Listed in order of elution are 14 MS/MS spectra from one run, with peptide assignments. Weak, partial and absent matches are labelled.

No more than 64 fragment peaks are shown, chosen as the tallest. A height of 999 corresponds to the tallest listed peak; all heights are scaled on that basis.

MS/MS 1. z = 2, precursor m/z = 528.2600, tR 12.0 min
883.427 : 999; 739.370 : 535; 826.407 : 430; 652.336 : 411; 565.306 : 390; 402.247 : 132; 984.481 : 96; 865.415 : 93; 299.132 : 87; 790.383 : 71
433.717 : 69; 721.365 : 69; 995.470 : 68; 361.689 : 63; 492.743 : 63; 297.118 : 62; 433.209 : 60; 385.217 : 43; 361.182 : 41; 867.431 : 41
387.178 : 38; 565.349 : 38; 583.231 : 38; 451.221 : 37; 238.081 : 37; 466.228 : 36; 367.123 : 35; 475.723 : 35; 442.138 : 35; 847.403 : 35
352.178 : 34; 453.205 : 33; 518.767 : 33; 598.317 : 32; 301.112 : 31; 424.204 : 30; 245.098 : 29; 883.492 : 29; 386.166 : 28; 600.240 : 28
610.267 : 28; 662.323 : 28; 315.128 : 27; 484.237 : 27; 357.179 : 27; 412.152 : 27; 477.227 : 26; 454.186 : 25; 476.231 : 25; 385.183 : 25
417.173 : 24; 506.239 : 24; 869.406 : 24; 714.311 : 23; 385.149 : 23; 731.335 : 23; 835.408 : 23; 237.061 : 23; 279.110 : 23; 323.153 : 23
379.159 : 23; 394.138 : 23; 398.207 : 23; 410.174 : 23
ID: ATGSSSYINR
Match confidence: very high
Not ruled out: nothing close
Peak labels:
* 402.25 = y3
* 565.31 = y4
* 652.34 = y5
* 739.37 = y6
* 826.41 = y7
* 883.43 = y8
* 984.48 = y9
* 492.74 = y9(2+)
* 385.22 = y3-NH3
* 721.37 = y6-H2O
* 361.18 = y6-H2O(2+)
* 865.42 = y8-H2O
* 433.21 = y8-H2O(2+)
* 484.24 = y9-NH3(2+)
* 299.13 = b4-H2O
* 386.17 = b5-H2O
* 451.22 = internal-SSYI

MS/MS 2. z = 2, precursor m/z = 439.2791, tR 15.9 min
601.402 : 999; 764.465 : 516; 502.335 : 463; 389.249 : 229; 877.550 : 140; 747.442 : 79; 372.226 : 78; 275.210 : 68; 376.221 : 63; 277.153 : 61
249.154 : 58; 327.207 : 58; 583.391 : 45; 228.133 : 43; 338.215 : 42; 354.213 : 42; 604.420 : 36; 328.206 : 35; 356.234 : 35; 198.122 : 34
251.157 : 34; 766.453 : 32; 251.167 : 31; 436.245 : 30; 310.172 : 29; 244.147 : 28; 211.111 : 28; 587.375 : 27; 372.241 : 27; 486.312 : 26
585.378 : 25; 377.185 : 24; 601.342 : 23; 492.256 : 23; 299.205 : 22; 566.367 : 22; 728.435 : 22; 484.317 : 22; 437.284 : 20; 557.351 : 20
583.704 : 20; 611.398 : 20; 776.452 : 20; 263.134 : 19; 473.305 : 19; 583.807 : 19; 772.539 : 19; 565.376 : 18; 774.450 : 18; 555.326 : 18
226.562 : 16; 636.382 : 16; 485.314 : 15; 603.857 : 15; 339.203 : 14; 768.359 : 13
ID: LYVINKK
Match confidence: very high
Not ruled out: nothing close
Peak labels:
* 275.21 = y2
* 389.25 = y3
* 502.34 = y4
* 601.40 = y5
* 764.47 = y6
* 277.15 = b2
* 376.22 = b3
* 372.23 = y3-NH3
* 485.31 = y4-NH3
* 747.44 = y6-NH3
* 877.55 = prec
* 228.13 = internal-IN

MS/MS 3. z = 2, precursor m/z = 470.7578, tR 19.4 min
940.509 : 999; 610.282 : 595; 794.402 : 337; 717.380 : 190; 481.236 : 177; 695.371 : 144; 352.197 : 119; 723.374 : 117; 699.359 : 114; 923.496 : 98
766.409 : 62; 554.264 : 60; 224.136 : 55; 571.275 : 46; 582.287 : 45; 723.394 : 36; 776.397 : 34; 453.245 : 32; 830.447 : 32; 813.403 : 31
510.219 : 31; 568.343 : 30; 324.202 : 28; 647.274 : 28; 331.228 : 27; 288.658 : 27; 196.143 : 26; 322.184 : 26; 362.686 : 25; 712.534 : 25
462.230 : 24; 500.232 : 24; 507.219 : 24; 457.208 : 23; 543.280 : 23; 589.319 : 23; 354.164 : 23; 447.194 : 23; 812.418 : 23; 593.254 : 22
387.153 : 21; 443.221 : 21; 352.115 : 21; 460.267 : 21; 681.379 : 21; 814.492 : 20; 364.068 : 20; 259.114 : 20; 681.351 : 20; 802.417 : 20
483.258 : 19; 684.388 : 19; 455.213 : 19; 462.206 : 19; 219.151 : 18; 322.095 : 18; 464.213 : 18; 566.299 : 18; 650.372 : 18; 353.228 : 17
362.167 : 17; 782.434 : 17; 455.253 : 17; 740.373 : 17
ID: EHTLEIAK
Match confidence: moderate
Not ruled out: nothing close
Peak labels:
* 331.23 = y3
* 460.27 = y4
* 481.24 = b4
* 610.28 = b5
* 723.37 = b6
* 794.40 = b7
* 776.40 = b7-H2O
* 453.25 = a4
* 582.29 = a5
* 695.37 = a6
* 766.41 = a7
* 940.51 = prec
* 352.20 = internal-HTL

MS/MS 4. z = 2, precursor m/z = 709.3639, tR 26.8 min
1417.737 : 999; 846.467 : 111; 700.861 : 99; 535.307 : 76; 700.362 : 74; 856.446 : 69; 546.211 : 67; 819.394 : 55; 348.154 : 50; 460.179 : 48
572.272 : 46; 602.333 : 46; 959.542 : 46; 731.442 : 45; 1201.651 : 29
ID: SENQIDSLEVRK
Match confidence: high
Not ruled out: nothing close
Peak labels:
* 731.44 = y6
* 846.47 = y7
* 959.54 = y8
* 1201.65 = y10
* 572.27 = b5
* 535.31 = y9-H2O(2+)
* 700.36 = prec-H2O(2+)
* 700.86 = prec-NH3(2+)

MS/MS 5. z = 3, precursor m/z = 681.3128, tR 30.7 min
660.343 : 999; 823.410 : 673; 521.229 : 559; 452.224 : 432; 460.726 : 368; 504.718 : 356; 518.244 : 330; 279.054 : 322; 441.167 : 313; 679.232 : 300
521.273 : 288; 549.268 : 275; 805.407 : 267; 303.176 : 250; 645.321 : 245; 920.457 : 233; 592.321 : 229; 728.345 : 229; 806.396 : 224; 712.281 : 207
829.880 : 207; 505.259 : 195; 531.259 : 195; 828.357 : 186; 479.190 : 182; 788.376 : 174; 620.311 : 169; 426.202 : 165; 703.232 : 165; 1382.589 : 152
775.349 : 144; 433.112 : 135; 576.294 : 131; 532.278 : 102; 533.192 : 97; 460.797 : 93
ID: ASYAQVGNDTDPYQTQQR
Match confidence: high
Not ruled out: nothing close
Peak labels:
* 303.18 = y2
* 532.28 = y4
* 660.34 = y5
* 823.41 = y6
* 920.46 = y7
* 460.73 = y7(2+)
* 518.24 = y8(2+)
* 521.23 = b5
* 620.31 = b6
* 1382.59 = b13
* 805.41 = y6-H2O
* 452.22 = y7-NH3(2+)

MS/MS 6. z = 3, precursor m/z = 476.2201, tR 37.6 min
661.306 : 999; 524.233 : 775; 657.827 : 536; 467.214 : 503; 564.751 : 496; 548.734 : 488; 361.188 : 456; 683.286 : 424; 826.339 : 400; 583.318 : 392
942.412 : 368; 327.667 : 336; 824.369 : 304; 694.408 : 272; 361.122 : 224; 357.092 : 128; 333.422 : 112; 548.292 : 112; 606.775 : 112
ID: NNLNFYHYGER
Match confidence: high
Not ruled out: nothing close
Peak labels:
* 361.19 = y3
* 661.31 = y5
* 824.37 = y6

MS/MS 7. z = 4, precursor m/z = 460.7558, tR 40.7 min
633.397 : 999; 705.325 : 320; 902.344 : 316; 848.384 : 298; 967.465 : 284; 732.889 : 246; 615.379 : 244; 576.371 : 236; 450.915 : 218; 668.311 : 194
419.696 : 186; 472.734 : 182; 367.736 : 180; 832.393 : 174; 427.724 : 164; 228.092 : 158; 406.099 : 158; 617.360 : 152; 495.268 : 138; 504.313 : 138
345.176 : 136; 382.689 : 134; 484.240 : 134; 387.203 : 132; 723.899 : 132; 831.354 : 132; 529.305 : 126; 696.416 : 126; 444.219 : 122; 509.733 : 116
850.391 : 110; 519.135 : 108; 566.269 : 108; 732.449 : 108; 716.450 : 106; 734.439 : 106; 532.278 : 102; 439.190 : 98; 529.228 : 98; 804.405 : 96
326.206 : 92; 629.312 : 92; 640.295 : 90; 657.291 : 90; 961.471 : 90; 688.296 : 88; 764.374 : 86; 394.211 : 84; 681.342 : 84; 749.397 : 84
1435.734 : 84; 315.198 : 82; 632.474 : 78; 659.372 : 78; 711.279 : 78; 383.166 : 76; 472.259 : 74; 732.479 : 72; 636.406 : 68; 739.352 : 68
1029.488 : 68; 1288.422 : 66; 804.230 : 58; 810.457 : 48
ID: LYVNREEGFVGTSLKK
Match confidence: high
Not ruled out: nothing close
Peak labels:
* 576.37 = y5
* 633.40 = y6
* 732.45 = y7
* 450.92 = y12(3+)
* 732.89 = y13(2+)
* 961.47 = b8
* 615.38 = y6-H2O
* 723.90 = y13-H2O(2+)
* 472.26 = b4-H2O
* 444.22 = b7-NH3(2+)
* 472.73 = b8-NH3(2+)
* 345.18 = internal-VGTS

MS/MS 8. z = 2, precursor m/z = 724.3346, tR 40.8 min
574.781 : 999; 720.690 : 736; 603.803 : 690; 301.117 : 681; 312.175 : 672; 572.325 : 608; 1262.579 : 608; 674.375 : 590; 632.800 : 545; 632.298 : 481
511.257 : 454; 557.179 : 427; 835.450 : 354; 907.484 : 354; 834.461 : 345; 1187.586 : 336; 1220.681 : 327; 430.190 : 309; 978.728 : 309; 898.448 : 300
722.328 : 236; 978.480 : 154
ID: NADADEM[+15.9949]LFIHR
Match confidence: high
Not ruled out: nothing close
Peak labels:
* 312.18 = y2
* 572.33 = y4
* 1262.58 = y10
* 301.12 = b3

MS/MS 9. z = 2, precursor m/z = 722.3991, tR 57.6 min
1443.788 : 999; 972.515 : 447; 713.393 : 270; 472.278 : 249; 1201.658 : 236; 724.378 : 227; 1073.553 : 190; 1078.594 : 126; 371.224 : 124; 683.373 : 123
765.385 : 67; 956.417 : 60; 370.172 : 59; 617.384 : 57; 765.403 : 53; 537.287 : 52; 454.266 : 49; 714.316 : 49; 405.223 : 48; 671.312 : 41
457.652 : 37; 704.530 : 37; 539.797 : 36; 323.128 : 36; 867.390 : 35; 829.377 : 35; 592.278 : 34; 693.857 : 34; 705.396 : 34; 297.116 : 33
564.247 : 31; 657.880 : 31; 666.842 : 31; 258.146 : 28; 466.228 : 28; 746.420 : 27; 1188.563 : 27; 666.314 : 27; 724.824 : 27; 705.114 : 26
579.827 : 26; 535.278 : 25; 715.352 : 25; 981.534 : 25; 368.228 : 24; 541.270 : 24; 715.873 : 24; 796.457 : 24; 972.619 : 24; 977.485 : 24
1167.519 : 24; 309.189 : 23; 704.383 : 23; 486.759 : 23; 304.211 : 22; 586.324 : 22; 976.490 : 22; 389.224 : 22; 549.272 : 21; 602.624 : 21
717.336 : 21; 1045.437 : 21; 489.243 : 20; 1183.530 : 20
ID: EIKTPEELVVMR
Match confidence: very high
Not ruled out: nothing close
Peak labels:
* 405.22 = y3
* 617.38 = y5
* 746.42 = y6
* 972.52 = y8
* 486.76 = y8(2+)
* 1073.55 = y9
* 537.29 = y9(2+)
* 1201.66 = y10
* 657.88 = y11(2+)
* 371.22 = b3
* 472.28 = b4
* 454.27 = b4-H2O
* 713.39 = prec-H2O(2+)
* 1443.79 = prec

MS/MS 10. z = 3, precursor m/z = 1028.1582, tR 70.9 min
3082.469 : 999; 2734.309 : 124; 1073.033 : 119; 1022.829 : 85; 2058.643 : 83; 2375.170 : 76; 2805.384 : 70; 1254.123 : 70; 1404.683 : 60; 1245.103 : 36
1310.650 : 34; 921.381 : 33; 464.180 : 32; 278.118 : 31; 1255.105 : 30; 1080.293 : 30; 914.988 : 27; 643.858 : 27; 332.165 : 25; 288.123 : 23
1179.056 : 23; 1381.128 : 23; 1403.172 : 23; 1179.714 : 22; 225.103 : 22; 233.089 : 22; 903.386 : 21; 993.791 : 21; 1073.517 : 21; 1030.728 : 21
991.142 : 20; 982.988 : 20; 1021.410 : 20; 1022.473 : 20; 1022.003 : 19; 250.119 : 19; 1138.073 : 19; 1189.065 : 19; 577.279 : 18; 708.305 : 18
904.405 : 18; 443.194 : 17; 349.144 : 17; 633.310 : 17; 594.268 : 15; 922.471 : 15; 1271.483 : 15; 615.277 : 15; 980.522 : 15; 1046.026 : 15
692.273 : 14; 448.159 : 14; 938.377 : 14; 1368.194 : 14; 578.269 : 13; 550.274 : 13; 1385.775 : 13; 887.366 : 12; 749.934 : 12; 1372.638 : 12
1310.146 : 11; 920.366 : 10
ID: NYADIMTEGEMEAELTSPPHVPKPVGNR
Match confidence: high
Not ruled out: nothing close
Peak labels:
* 1385.78 = y13
* 749.93 = y14(2+)
* 1073.03 = y20(2+)
* 2375.17 = y22
* 1310.15 = y24(2+)
* 2734.31 = y25
* 2805.38 = y26
* 1403.17 = y26(2+)
* 278.12 = b2
* 349.14 = b3
* 464.18 = b4
* 708.31 = b6
* 938.38 = b8
* 1245.10 = y23-NH3(2+)
* 920.37 = b8-H2O
* 921.38 = b8-NH3
* 250.12 = a2
* 1022.47 = prec-NH3(3+)
* 3082.47 = prec

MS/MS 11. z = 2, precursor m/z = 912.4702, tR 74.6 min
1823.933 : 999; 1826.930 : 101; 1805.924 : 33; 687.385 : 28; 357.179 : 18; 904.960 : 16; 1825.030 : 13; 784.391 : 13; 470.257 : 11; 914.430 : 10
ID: EINLFYIEDNLRER
Match confidence: low
Not ruled out: nothing close
Peak labels:
* 687.39 = y5
* 357.18 = b3
* 470.26 = b4
* 784.39 = y6-H2O
* 914.43 = y7-NH3
* 1823.93 = prec

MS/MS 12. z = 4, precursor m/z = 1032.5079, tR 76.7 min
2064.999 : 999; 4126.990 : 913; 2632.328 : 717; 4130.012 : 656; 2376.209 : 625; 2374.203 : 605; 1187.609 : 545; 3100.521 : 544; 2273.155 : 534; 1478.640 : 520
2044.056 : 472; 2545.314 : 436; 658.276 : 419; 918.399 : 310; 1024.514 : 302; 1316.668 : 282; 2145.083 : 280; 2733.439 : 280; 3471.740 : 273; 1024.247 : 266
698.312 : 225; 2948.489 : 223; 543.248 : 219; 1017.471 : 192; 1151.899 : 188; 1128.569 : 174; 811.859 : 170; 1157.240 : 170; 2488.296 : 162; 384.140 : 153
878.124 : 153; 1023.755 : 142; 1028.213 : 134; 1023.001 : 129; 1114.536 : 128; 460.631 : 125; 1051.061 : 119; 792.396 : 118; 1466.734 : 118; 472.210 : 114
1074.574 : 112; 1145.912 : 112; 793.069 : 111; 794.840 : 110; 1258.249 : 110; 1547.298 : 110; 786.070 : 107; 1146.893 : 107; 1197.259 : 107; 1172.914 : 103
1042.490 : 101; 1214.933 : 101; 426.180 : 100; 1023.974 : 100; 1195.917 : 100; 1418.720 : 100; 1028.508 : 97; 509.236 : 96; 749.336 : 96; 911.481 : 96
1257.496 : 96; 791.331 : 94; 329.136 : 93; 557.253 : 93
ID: TGAGNAADPYVYNTTSGITQTSSINSHDWFGALINLNKK
Match confidence: high
Not ruled out: nothing close
Peak labels:
* 2044.06 = y18
* 2145.08 = y19
* 2273.16 = y20
* 2374.20 = y21
* 1187.61 = y21(2+)
* 911.48 = y25(3+)
* 1157.24 = y31(3+)
* 472.21 = b6
* 543.25 = b7
* 658.28 = b8
* 918.40 = b10
* 1017.47 = b11
* 1128.57 = y20-NH3(2+)
* 1478.64 = b15-H2O
* 4126.99 = prec

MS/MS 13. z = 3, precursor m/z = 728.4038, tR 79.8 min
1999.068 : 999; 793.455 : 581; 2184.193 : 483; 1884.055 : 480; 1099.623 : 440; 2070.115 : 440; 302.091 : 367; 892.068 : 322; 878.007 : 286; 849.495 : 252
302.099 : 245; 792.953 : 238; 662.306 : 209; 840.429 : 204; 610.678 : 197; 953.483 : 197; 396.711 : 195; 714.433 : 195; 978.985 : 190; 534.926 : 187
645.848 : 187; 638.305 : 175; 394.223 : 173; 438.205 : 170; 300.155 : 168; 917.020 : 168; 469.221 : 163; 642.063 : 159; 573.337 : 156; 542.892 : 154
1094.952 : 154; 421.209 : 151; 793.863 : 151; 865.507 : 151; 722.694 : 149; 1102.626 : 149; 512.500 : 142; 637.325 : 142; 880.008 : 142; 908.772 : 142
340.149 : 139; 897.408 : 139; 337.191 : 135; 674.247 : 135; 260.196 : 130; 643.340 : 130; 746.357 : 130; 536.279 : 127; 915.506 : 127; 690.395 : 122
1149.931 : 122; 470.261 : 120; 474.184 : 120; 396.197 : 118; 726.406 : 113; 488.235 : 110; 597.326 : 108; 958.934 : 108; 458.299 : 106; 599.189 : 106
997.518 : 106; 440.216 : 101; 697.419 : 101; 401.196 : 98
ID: LADEGLGTTLLPYLHTLDLK
Match confidence: high
Not ruled out: nothing close
Peak labels:
* 260.20 = y2
* 726.41 = y6
* 1099.62 = y9
* 792.95 = y14(2+)
* 849.50 = y15(2+)
* 878.01 = y16(2+)
* 1884.06 = y17
* 1999.07 = y18
* 2070.12 = y19
* 300.16 = b3
* 638.31 = b7-H2O
* 953.48 = b10-H2O
* 302.10 = internal-DEG

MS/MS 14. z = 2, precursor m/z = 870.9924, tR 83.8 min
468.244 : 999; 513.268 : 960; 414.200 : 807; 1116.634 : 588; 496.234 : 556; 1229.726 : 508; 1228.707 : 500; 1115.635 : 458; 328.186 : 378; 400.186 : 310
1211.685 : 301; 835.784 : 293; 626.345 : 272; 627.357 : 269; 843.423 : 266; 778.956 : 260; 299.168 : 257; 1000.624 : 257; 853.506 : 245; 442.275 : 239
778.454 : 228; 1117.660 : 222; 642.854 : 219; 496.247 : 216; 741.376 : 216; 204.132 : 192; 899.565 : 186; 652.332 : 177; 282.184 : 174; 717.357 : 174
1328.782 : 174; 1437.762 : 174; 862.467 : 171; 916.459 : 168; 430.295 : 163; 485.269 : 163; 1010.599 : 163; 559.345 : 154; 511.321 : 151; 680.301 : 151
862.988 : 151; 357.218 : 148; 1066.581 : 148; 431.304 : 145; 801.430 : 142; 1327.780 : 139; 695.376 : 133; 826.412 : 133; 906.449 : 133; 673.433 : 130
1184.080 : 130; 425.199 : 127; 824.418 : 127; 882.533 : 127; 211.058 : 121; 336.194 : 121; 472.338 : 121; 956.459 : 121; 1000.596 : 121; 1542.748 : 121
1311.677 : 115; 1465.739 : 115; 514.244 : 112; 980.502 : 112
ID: ANIDVLDTNLLELLGK
Match confidence: very high
Not ruled out: nothing close
Peak labels:
* 204.13 = y2
* 430.30 = y4
* 559.35 = y5
* 899.57 = y8
* 1000.60 = y9
* 1115.64 = y10
* 1228.71 = y11
* 1327.78 = y12
* 778.45 = y14(2+)
* 299.17 = b3
* 414.20 = b4
* 513.27 = b5
* 626.35 = b6
* 741.38 = b7
* 956.46 = b9
* 1311.68 = b12
* 882.53 = y8-NH3
* 1211.69 = y11-NH3
* 496.23 = b5-NH3
* 824.42 = b8-H2O
* 485.27 = a5
* 862.47 = prec-NH3(2+)
* 328.19 = internal-IDV
* 778.96 = y14(2+)+i
* 1116.63 = y10+i
* 1328.78 = y12+i

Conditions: The material is from Flavobacterium johnsoniae. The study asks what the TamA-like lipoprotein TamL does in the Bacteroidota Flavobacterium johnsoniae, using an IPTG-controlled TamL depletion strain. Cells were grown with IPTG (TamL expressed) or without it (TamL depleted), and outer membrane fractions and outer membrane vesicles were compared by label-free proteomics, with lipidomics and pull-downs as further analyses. Conditions of this sample: medium: CYE medium. Enzyme used for proteolysis: trypsin. The data come from timsTOF Pro.